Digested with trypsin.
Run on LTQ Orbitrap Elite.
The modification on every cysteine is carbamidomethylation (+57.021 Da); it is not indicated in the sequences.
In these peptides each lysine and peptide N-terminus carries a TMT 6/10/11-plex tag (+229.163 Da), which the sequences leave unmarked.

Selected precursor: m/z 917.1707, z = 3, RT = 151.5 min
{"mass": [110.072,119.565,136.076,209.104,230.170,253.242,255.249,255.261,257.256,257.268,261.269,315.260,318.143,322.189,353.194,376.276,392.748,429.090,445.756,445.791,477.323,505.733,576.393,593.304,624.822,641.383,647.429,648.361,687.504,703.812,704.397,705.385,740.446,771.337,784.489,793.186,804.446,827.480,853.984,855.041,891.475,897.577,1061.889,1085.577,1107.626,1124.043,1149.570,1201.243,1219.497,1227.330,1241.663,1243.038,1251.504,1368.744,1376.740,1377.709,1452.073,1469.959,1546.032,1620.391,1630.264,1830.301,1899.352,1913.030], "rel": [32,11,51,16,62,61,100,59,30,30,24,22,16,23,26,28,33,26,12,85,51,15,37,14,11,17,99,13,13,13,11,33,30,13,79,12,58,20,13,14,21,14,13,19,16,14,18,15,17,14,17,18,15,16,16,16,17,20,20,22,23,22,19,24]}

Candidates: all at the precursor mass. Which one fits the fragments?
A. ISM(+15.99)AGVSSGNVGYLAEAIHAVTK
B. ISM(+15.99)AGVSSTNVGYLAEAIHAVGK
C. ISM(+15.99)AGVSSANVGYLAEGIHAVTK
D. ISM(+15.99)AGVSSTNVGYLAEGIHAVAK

A. Match counts for b and y ions: 13 for A, 5 for B, 11 for C and 5 for D.

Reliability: secure
Assignments: 647.429 [y(4)] | 784.489 [y(5)] | 230.170 [intact tag] | 804.446 [b(6)] | 477.323 [y(2)] | 136.076 [imm. Y] | 576.393 [y(3)] | 705.385 [b(5)] | 392.748 [y(5)²⁺] | 110.072 [imm. H] | 740.446 [b(6)-CH4SO] | 376.276 [y(1)] | 322.189 [internal AIH] | 315.260 [a(1)] | 891.475 [b(7)] | 827.480 [b(7)-CH4SO] | 1085.577 [b(10)-CH4SO] | 1149.570 [b(10)] | 641.383 [y(10)²⁺] | 1241.663 [b(12)-CH4SO] | 897.577 [y(6)] | 648.361 [b(4)]